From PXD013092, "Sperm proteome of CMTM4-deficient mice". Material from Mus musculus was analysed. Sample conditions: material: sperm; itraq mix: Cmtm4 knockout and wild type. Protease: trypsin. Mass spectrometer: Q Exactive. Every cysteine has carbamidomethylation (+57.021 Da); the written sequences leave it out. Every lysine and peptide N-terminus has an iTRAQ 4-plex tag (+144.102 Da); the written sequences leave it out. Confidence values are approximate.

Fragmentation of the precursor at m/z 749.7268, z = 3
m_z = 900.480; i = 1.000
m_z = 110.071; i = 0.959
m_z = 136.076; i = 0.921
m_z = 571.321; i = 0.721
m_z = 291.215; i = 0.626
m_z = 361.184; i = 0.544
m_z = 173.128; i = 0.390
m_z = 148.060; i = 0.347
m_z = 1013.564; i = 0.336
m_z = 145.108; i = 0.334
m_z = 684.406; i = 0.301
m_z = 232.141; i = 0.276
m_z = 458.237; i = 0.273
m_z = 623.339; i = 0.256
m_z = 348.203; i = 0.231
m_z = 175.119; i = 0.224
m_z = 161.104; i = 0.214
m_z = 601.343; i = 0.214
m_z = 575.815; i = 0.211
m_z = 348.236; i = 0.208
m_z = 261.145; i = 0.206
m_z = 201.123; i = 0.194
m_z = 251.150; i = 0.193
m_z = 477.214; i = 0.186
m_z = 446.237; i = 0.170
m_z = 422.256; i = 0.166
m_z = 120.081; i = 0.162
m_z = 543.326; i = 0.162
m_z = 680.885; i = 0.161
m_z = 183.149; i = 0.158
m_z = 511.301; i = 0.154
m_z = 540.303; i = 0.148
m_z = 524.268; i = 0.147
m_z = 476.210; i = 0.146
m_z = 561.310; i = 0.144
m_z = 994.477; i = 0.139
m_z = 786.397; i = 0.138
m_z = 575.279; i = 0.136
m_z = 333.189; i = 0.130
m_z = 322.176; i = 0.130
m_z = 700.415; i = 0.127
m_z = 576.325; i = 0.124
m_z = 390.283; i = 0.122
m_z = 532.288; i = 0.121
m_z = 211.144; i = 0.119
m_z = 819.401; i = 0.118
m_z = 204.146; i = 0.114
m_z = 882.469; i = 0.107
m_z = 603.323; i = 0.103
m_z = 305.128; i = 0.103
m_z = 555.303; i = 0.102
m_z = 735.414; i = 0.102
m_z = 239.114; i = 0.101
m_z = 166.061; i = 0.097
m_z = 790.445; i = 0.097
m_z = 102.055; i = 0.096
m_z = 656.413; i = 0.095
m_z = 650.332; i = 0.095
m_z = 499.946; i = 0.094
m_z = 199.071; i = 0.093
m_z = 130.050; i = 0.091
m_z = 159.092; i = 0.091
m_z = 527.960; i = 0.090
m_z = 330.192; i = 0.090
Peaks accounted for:
148.060: y1
261.145: y2
232.141: b1
361.184: b2
458.237: b3
571.321: b4
684.406: b5
900.480: b7
1013.564: b8
575.815: b9^2
680.885: b11^2
130.050: y1-H2O
882.469: b7-H2O
204.146: a1
333.189: a2
543.326: a4
656.413: a5
173.128: internal SL-CO
183.149: internal PI-CO
201.123: internal SL
211.144: internal PI
239.114: internal HT
251.150: internal IH
348.203: internal IHP
540.303: internal PILTD
102.055: Imm-E
110.071: Imm-H
145.108: cleaved tag
Candidate: SEPILTDIHPLHTTAESLE, 0.99
Modifications: only the fixed ones; Calculated mass: 2246.1552 Da; Precursor error: +1.5 ppm; Matched intensity: 56%; Bonds covered: 11 of 18; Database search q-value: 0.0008; From protein: Disintegrin and metalloproteinase domain-containing protein 7 (Adam7, O35227); Location: 724-742; Protein's organism: Mus musculus; Precursor neutral mass: 2246.159 Da; Cleavage: one end was not made by the enzyme